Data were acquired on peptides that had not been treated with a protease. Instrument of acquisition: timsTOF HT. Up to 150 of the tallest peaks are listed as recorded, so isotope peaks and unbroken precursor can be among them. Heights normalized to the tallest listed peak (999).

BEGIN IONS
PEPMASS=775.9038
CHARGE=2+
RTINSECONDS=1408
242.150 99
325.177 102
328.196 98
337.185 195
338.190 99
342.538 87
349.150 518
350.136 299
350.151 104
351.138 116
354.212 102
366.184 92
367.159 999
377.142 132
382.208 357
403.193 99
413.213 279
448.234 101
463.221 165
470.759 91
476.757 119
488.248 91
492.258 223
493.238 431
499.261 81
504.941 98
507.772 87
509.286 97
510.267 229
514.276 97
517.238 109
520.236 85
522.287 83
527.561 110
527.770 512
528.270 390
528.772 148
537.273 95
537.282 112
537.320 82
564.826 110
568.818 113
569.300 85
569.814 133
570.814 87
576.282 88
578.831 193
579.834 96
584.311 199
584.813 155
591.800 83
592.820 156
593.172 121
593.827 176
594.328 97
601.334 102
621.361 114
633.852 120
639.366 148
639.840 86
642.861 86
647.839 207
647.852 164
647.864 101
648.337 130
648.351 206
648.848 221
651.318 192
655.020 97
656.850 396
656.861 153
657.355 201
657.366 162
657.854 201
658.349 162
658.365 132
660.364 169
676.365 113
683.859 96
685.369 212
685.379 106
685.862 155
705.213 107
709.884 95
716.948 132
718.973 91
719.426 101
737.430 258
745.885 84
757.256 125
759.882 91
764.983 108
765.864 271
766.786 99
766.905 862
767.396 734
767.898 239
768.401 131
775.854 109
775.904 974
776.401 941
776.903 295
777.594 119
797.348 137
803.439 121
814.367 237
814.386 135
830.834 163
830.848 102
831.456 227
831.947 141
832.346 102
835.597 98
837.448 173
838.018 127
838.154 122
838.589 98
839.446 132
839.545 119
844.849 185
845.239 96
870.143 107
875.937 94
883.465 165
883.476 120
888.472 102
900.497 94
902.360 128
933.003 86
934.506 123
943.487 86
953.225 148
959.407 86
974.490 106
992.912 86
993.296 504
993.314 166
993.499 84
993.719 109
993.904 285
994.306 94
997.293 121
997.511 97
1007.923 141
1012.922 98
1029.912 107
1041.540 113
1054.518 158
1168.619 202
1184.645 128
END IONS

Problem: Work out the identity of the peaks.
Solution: 242.150 LQ internal, 349.150 y3-H2O, 350.136 y3-NH3, 350.151 y3-H2O isotope, 351.138 y3-NH3 isotope, 354.212 a4, 367.159 y3, 382.208 b4, 413.213 NGLQ internal, 463.221 y4-NH3, 492.258 b5-H2O, 493.238 b5-NH3, 499.261 b9-NH3^2, 507.772 b9^2, 510.267 b5, 520.236 y5-NH3, 527.770 b10-NH3^2, 528.270 b10-NH3^2 isotope, 528.772 b10-NH3^2 2nd isotope, 537.273 y5, 584.311 b11-NH3^2, 584.813 b11-NH3^2 isotope, 592.820 b11^2, 647.852 b12-H2O^2, 648.351 b12-NH3^2, 648.848 b12-NH3^2 isotope, 651.318 y6, 656.850 b12^2, 657.355 b12^2 isotope, 657.854 b12^2 2nd isotope, 676.365 b13-H2O^2, 685.369 b13^2, 719.426 b7-H2O, 737.430 b7, 766.905 prec-H2O^2, 767.396 prec-NH3^2, 767.898 prec-NH3^2 isotope, 768.401 prec-NH3^2 2nd isotope, 775.904 prec^2, 776.401 prec^2 isotope, 776.903 prec^2 2nd isotope, 797.348 y7-NH3, 814.367 y7, 883.465 b8-NH3, 900.497 b8, 997.511 b9-NH3, 1041.540 y9, 1054.518 b10-NH3, 1184.645 b11

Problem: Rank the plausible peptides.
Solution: QGPVQKVYNGLQGY
Certainty: 0.99

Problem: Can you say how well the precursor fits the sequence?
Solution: Using the theoretical m/z of 775.9017, one obtains an error of +2.7 ppm.

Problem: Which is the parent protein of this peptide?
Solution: DnaJ homolog subfamily B member 11 (Dnajb11, Q99KV1), residues 345 to 358.

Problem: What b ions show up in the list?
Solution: b4, b5, b7, b8, b9, b11, b12 and b13.